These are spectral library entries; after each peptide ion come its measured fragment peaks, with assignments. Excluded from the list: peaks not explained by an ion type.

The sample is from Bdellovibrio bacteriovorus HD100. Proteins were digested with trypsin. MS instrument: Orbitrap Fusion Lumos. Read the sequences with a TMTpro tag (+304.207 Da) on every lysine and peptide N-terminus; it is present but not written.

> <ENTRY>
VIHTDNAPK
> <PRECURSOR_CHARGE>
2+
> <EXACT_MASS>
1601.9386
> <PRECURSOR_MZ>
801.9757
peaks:
305.214 <10%> <tag ion>
376.287 <20%> <a1>
404.282 <73%> <b1>
451.320 <7%> <y1>
517.367 <44%> <b2>
543.795 <8%> <y7^2+>
548.372 <100%> <y2>
600.337 <6%> <y8^2+>
619.410 <18%> <y3>
626.429 <10%> <a3>
654.425 <24%> <b3>
733.455 <27%> <y4>
755.474 <9%> <b4>
792.971 <11%> <p-H2O^2+>
793.461 <11%> <p-NH3^2+>
848.478 <15%> <y5>
870.496 <26%> <b5>
949.529 <25%> <y6>
984.545 <27%> <b6>
1027.585 <8%> <a7>
1037.572 <7%> <b7-H2O>
1055.579 <48%> <b7>
1086.584 <27%> <y7>
1199.669 <17%> <y8>
END
Estimated probability: 99%

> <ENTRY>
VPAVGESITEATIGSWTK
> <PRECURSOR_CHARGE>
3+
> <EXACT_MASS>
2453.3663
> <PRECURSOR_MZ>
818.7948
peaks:
215.138 <4%> <internal-IT>
231.097 <13%> <internal-TE>
256.092 <15%> <internal-GES-H2O>
274.102 <4%> <internal-GES>
284.123 <5%> <internal-TEA-H2O>
302.134 <6%> <internal-TEA>
305.212 <8%> <tag ion>
376.287 <9%> <a1>
404.281 <95%> <b1>
451.318 <56%> <y1>
552.365 <100%> <y2>
572.371 <47%> <b3>
643.443 <3%> <a4>
671.438 <70%> <b4>
728.460 <24%> <b5>
738.445 <30%> <y3>
807.467 <4%> <y4-H2O>
825.476 <34%> <y4>
857.501 <41%> <b6>
864.486 <12%> <y5-H2O>
882.496 <87%> <y5>
926.524 <42%> <b7-H2O>
944.532 <35%> <b7>
977.567 <3%> <y6-H2O>
995.580 <17%> <y6>
1029.620 <3%> <a8>
1039.614 <10%> <b8-H2O>
1057.616 <26%> <b8>
1078.616 <3%> <y7-H2O>
1096.626 <9%> <y7>
1140.646 <2%> <b9-H2O>
1158.667 <12%> <b9>
1167.665 <5%> <y8>
1287.703 <6%> <b10>
1441.781 <6%> <b12-H2O>
END
Estimated probability: 99%

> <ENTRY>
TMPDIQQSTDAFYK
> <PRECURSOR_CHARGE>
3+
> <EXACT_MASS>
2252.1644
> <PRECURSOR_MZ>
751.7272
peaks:
213.086 <9%> <internal-PD>
257.124 <5%> <internal-QQ>
406.260 <9%> <b1>
451.319 <68%> <y1>
454.230 <6%> <internal-PDIQ>
519.289 <5%> <b2-H2O>
537.302 <46%> <b2>
614.382 <66%> <y2>
749.380 <100%> <b4>
761.450 <40%> <y3>
832.491 <21%> <y4>
834.474 <7%> <a5>
862.467 <51%> <b5>
947.514 <11%> <y5>
972.506 <6%> <b6-H2O>
990.523 <46%> <b6>
1135.600 <8%> <y7>
END
Estimated probability: 99%

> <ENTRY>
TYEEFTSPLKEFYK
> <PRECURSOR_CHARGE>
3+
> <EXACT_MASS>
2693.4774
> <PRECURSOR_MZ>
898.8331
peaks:
305.214 <64%> <tag ion>
406.260 <72%> <b1>
451.320 <100%> <y1>
569.323 <22%> <b2>
614.384 <53%> <y2>
661.901 <30%> <y5^2+>
698.368 <55%> <b3>
761.449 <68%> <y3>
766.972 <75%> <y7^2+>
772.489 <16%> <internal-PLKE>
810.487 <35%> <y8^2+>
827.410 <91%> <b4>
890.495 <54%> <y4>
903.002 <21%> <b10^2+>
903.500 <26%> <b10^2+ isotope>
967.524 <34%> <b11^2+>
968.025 <57%> <b11^2+ isotope>
974.480 <43%> <b5>
1075.529 <37%> <b6>
1122.589 <32%> <b13^2+>
1144.552 <39%> <b7-H2O>
1145.122 <27%> <y13^2+>
1162.560 <42%> <b7>
1532.933 <20%> <y7>
1619.974 <34%> <y8>
END
Estimated probability: 99%